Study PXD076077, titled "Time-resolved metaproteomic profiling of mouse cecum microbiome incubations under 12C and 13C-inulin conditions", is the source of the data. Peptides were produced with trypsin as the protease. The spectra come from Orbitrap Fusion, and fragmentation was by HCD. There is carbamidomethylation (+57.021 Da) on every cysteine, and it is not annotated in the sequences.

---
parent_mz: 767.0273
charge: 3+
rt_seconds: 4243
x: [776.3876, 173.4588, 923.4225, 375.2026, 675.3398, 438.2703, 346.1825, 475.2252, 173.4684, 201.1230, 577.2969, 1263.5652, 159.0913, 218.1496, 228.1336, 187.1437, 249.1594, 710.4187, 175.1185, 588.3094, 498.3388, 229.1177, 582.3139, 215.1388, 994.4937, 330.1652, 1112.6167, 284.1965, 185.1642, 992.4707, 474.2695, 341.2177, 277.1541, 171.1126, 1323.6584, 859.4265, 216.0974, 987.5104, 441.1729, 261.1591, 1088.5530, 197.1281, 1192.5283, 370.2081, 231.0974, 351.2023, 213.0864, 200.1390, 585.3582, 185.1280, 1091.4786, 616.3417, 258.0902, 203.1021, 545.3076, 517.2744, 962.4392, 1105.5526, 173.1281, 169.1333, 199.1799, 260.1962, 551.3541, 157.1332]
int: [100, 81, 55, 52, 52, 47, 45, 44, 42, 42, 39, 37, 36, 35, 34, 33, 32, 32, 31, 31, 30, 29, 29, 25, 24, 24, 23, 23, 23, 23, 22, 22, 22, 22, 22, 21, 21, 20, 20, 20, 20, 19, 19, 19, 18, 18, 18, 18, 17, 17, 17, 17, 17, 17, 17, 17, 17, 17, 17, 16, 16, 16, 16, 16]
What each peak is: 175.1185 (y1+); 346.1825 (y3+); 475.2252 (y4+); 588.3094 (y5+); 675.3398 (y6+); 923.4225 (y8+); 171.1126 (b2+); 370.2081 (b5+); 517.2744 (b6+); 616.3417 (b7+); 962.4392 (b10+); 1091.4786 (b11+); 1192.5283 (b12+); 1263.5652 (b13+); 859.4265 (y8-CH4SO+); 330.1652 (int. SIE); 375.2026 (int. GAFV)
Best hit: LGAGAFVCGEETALM(ox)TSIEGNR
ID confidence: 99%
Mods: oxidation on M15
Chemical formula: C95H155N27O35S2
Calculated mass: 2298.0620 Da
Precursor error: -0.9 ppm
Matched intensity: 29%
Backbone bonds with an ion: 14 of 21
Neutral mass: 2298.060 Da
Order taken from the database: L1-G2, A3-A5, C8-E10, M15-T16, G20-N21